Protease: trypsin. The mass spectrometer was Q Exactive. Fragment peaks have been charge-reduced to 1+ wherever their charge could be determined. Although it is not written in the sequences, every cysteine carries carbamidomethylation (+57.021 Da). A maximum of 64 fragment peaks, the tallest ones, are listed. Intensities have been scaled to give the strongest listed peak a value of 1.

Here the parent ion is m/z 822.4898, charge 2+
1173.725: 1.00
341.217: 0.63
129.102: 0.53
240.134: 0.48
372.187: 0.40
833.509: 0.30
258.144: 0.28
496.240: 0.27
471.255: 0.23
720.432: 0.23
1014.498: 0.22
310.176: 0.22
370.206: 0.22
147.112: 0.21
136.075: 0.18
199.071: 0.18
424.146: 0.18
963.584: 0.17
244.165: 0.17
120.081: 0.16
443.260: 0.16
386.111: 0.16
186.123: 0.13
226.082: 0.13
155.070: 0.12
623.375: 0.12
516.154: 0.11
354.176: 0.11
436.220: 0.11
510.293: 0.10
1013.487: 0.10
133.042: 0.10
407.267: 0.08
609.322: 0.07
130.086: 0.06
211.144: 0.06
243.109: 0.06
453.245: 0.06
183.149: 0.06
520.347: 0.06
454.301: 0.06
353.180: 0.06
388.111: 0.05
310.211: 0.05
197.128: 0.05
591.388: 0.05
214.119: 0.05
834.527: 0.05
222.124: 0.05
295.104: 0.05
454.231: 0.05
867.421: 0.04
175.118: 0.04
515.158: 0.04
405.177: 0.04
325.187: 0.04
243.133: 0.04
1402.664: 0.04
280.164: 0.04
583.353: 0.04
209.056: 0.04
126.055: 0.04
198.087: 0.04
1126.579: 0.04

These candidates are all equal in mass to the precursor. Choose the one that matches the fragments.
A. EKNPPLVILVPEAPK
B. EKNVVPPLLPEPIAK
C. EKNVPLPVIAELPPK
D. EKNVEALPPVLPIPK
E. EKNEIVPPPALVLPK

Answer: C

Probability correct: 0.99
Peak annotations:
y11: 1173.725
y3: 341.217
y1-H2O: 129.102
b2-H2O: 240.134
b3: 372.187
b2: 258.144
b4: 471.255
y1: 147.112
y9: 963.584
y2: 244.165
a4: 443.260
NV-CO internal: 186.123
PVIAEL internal: 623.375
b3-H2O: 354.176
PVIAE internal: 510.293
VPLP internal: 407.267
y1-NH3: 130.086
PL internal: 211.144
b4-H2O: 453.245
PL-CO internal: 183.149
PLPVI internal: 520.347
y4: 454.301
VPL internal: 310.211
VP internal: 197.128
PLPVIA internal: 591.388
NV internal: 214.119
b4-NH3: 454.231
EL internal: 243.133